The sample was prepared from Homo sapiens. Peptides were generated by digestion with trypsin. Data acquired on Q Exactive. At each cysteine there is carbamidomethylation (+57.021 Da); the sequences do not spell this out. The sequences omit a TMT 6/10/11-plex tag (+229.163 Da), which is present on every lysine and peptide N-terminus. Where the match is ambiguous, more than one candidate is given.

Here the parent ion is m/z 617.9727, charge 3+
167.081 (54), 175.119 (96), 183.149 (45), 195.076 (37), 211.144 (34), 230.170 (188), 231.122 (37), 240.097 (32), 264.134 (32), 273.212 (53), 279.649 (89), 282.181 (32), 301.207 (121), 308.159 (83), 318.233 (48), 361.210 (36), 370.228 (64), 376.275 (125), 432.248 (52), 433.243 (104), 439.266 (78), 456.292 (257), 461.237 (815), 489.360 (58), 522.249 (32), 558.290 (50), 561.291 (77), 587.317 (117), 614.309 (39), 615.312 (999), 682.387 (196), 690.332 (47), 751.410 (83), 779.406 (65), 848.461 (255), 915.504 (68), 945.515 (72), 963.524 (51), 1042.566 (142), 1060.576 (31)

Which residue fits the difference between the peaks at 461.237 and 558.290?
The match is proline (P): gap 97.053, residue mass 97.053.

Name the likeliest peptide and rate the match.
ACPGPPPPS[+79.9663]PEPLAR - high, 99%

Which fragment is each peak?
- b4, 615.312
- b2, 461.237
- y4, 456.292
- y8-H3PO4, 848.461
- y6, 682.387
- intact tag, 230.170
- y10-H3PO4, 1042.566
- b1, 301.207
- a4, 587.317
- a2, 433.243
- y1, 175.119
- y7-H3PO4, 751.410
- y4-NH3, 439.266
- y9-H3PO4, 945.515
- a1, 273.212
- b3, 558.290
- internal PL-CO, 183.149
- internal PL, 211.144
- internal PLA, 282.181
- y9^2, 522.249

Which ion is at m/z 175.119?
The peak at m/z 175.119 is y1: the last residue (R), charge 1+.